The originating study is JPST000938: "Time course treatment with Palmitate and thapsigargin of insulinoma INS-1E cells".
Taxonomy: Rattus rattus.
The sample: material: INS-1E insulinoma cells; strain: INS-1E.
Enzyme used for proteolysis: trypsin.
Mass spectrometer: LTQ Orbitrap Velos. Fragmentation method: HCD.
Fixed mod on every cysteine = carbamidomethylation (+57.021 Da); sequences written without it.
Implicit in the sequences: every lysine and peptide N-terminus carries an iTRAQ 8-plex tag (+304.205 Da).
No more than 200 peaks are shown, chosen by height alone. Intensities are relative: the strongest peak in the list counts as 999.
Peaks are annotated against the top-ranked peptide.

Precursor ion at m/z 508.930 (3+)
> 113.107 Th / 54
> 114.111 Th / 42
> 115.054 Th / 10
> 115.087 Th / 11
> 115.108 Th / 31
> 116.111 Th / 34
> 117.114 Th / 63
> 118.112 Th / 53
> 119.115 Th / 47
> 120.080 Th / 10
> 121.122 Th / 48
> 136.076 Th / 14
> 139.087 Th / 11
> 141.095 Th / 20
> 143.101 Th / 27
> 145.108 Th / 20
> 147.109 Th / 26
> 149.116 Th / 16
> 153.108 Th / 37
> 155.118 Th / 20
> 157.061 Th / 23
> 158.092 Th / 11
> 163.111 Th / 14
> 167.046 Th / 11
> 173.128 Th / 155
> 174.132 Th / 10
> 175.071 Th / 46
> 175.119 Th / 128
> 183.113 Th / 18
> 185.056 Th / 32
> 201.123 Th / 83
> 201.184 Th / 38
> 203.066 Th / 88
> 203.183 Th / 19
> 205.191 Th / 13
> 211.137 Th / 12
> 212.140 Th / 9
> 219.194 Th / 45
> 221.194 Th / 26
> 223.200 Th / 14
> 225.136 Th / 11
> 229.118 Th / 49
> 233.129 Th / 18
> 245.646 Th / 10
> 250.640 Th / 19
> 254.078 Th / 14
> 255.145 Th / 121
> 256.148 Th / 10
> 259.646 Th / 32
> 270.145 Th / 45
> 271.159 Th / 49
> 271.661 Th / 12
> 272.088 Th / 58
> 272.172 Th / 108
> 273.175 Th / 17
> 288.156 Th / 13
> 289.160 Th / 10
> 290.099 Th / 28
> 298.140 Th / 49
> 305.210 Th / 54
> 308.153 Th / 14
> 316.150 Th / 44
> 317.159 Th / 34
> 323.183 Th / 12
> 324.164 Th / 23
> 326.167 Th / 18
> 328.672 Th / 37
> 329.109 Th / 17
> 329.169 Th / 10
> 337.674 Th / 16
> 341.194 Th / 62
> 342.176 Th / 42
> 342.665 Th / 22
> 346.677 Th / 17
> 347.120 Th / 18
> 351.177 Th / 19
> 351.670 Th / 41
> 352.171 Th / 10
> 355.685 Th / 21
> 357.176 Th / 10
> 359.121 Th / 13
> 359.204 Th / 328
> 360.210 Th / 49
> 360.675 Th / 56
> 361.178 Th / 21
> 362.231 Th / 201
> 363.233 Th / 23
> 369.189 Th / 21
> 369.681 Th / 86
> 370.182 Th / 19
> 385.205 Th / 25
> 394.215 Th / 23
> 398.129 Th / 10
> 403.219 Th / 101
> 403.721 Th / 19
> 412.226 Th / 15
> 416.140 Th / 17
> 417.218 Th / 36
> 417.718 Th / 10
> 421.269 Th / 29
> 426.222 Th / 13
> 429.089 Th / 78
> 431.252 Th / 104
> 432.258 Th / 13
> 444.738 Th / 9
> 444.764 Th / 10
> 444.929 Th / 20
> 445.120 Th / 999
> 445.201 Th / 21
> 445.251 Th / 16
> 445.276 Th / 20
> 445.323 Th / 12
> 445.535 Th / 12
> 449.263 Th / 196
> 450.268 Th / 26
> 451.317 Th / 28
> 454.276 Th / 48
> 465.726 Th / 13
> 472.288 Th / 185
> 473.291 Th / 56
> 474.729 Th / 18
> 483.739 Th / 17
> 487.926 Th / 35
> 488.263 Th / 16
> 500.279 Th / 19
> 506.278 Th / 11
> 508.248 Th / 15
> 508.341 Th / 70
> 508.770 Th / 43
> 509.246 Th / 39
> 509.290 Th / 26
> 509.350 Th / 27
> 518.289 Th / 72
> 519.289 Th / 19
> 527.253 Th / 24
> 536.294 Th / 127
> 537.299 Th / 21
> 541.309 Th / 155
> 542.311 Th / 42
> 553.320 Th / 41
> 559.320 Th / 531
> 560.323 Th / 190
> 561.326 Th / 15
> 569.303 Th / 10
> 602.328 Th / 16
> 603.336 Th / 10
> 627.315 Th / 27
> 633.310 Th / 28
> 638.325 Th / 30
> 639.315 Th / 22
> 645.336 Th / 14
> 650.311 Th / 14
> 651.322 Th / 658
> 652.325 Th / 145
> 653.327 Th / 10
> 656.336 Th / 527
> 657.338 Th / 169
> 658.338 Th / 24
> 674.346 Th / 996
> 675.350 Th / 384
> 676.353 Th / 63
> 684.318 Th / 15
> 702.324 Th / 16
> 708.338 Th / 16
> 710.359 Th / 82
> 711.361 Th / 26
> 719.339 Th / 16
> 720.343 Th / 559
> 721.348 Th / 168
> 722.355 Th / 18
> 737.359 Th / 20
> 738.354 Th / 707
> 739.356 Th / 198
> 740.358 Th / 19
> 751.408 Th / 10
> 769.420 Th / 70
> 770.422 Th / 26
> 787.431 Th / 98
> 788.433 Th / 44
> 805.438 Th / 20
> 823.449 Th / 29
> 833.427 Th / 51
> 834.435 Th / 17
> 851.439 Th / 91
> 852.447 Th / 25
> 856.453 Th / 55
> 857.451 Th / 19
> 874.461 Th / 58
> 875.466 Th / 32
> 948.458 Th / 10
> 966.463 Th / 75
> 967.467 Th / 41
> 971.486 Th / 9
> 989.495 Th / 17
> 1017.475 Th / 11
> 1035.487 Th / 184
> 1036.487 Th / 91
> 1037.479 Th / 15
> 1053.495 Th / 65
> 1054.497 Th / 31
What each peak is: 175.119 y1 +R; 272.172 y2 +P; 359.204 y3 +S; 472.288 y4 +L; 559.320 y5 +S; 674.346 y6 +D; 337.674 y6++; 787.431 y7 +L; 394.215 y7++; 874.461 y8 +S; 989.495 y9 +D; 362.231 b1 +G; 449.263 b2 +S; 536.294 b3 +S; 651.322 b4 +D; 738.354 b5 +S; 851.439 b6 +L; 966.463 b7 +D; 1053.495 b8 +S; 158.092 y1-NH3; 255.145 y2-NH3; 341.194 y3-H2O; 342.176 y3-NH3; 454.276 y4-H2O; 541.309 y5-H2O; 271.159 y5-H2O++; 656.336 y6-H2O; 328.672 y6-H2O++; 329.169 y6-NH3++; 769.420 y7-H2O; 385.205 y7-H2O++; 856.453 y8-H2O; 971.486 y9-H2O; 431.252 b2-H2O; 518.289 b3-H2O; 633.310 b4-H2O; 720.343 b5-H2O; 833.427 b6-H2O; 948.458 b7-H2O; 1035.487 b8-H2O; 421.269 a2; 710.359 a5; 823.449 a6; 157.061 int. SS-H2O; 173.128 int. SL-CO; 175.071 int. SS; 183.113 int. SL-H2O; 185.056 int. SD-H2O; 201.123 int. SL; 203.066 int. SD; 229.118 int. LD; 270.145 int. SLS-H2O; 272.088 int. SSD-H2O; 288.156 int. SLS; 290.099 int. SSD; 298.140 int. DSL-H2O; 316.150 int. DSL; 305.210 whole tag; 113.107 tag reporter; 114.111 tag reporter; 115.108 tag reporter; 116.111 tag reporter; 117.114 tag reporter; 118.112 tag reporter; 119.115 tag reporter; 121.122 tag reporter; 174.132 int. SL-CO isotope; 256.148 y2-NH3 isotope; 271.661 y5-H2O++ isotope; 273.175 y2 isotope; 360.210 y3 isotope; 363.233 b1 isotope; 432.258 b2-H2O isotope; 450.268 b2 isotope; 473.291 y4 isotope; 519.289 b3-H2O isotope; 537.299 b3 isotope; 542.311 y5-H2O isotope; 560.323 y5 isotope; 561.326 y5 2nd isotope; 652.325 b4 isotope; 653.327 b4 2nd isotope; 657.338 y6-H2O isotope; 658.338 y6-H2O 2nd isotope; 675.350 y6 isotope; 676.353 y6 2nd isotope; 711.361 a5 isotope; 721.348 b5-H2O isotope; 722.355 b5-H2O 2nd isotope; 739.356 b5 isotope; 740.358 b5 2nd isotope; 770.422 y7-H2O isotope; 788.433 y7 isotope; 834.435 b6-H2O isotope; 852.447 b6 isotope; 857.451 y8-H2O isotope; 875.466 y8 isotope; 967.467 b7 isotope; 1036.487 b8-H2O isotope; 1037.479 b8-H2O 2nd isotope; 1054.497 b8 isotope
Top candidate: GSSDSLDSLSPR [confident]
Modified residues: only the fixed ones | Explained intensity: 76% | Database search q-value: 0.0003 | Observed mass: 1523.768 Da | Residues the ladder does not order: none